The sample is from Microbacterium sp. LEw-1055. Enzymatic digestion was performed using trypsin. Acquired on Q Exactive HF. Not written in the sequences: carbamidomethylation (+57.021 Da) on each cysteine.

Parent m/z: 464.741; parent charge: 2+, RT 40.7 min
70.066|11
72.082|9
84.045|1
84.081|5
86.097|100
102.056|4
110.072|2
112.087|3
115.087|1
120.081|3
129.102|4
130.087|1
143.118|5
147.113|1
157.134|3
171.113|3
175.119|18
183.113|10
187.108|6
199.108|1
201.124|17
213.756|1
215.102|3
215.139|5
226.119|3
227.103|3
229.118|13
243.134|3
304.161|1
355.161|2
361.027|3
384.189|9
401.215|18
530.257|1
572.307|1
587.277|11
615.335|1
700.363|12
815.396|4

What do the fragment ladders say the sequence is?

Neutral mass 927.467 Da (precursor m/z 464.741, 2+).

Starting from water plus a proton (19.018), the y series reads from the C-terminus:
y1 175.119: +156.101 = R
y2 304.161: +129.042 = E
y3 401.215: +97.054 = P
y4 530.257: +129.042 = E
y5 587.277: +57.020 = G
y6 700.363: +113.086 = L/I
y7 815.396: +115.033 = D
Taking the last y ion from MH+ leaves 113.08 = L/I

Calculated mass 927.466 Da; matched peptide LDLGEPER. Telling L from I takes more than these masses.

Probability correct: 0.99
Explained peaks: 70.066: Imm-P | 84.045: Imm-E-H2O | 86.097: Imm-L/I | 102.056: Imm-E | 112.087: Imm-R-NH3 | 143.118: int(LG-CO) | 171.113: int(LG) | 175.119: y1 | 199.108: int(EP-CO) | 201.124: a2 | 227.103: int(EP) | 229.118: b2 | 304.161: y2 | 384.189: y3-NH3 | 401.215: y3 | 530.257: y4 | 587.277: y5 | 700.363: y6 | 815.396: y7